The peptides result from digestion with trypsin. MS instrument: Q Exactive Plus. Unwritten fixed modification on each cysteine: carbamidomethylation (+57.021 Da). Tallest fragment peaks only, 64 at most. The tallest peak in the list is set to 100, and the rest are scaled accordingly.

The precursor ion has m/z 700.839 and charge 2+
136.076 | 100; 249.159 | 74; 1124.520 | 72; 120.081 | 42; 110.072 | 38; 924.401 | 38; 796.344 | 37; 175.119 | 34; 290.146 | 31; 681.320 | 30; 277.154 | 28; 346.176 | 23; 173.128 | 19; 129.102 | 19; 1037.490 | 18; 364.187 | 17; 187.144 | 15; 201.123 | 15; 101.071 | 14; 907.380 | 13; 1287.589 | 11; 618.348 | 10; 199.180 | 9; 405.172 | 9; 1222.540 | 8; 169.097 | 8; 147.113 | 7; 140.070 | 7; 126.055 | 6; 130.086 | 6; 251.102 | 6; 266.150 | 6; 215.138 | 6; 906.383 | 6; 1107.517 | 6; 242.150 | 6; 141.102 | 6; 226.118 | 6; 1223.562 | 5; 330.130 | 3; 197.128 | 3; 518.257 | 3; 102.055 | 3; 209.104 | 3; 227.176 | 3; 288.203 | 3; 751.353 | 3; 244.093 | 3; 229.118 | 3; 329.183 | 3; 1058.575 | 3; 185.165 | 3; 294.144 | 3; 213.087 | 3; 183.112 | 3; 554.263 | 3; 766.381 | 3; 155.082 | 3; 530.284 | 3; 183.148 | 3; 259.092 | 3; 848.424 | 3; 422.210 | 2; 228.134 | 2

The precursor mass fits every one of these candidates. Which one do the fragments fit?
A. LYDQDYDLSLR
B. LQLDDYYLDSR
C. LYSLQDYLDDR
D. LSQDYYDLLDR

C, i.e. LYSLQDYLDDR.

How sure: 99%
Matched peaks: 101.071 (Q immonium), 136.076 (Y immonium), 173.128 (internal-SL-CO), 175.119 (y1+), 183.112 (internal-SL-H2O), 201.123 (internal-SL), 229.118 (internal-LD), 242.150 (internal-LQ), 244.093 (internal-QD), 249.159 (a2+), 251.102 (internal-YS), 277.154 (b2+), 290.146 (y2+), 329.183 (internal-SLQ), 346.176 (b3-H2O+), 364.187 (b3+), 405.172 (y3+), 518.257 (y4+), 681.320 (y5+), 796.344 (y6+), 907.380 (y7-NH3+), 924.401 (y7+), 1037.490 (y8+), 1124.520 (y9+), 1287.589 (y10+)